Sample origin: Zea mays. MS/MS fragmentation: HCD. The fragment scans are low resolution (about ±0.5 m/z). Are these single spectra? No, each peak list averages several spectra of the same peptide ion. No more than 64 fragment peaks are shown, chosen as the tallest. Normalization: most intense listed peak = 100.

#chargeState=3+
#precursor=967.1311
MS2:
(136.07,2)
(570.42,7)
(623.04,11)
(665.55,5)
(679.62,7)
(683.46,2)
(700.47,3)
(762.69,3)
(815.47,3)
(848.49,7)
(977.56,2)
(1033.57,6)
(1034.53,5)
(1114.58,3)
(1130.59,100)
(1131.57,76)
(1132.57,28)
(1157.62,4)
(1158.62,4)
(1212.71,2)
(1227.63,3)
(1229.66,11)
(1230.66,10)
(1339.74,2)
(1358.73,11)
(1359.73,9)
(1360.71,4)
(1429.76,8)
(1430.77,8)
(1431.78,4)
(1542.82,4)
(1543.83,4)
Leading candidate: DM[+15.9949]HGTGISTLQSLLAEVPGQFMTYMR [90%]
PTMs: oxidation on M2 | Theoretical neutral mass: 2898.3714 Da | Matched intensity: 83% | Order not fixed by the main ion series: D1-S8, T9-Q11, G19-Q20, F21-M22, T23-R26
Matched peaks:
136.07: imm Y
570.42: y4
623.04: b12++
679.62: b13++
683.46: y5-H2O
700.47: a7
815.47: b8
848.49: y6
1033.57: y8
1034.53: y8 13C
1130.59: y9
1131.57: y9 13C
1157.62: b11
1158.62: b11 13C
1212.71: y10-NH3
1227.63: b12-NH3
1229.66: y10
1339.74: b13-H2O
1358.73: y11
1359.73: y11 13C
1429.76: y12
1430.77: y12 13C
1542.82: y13
1543.83: y13 13C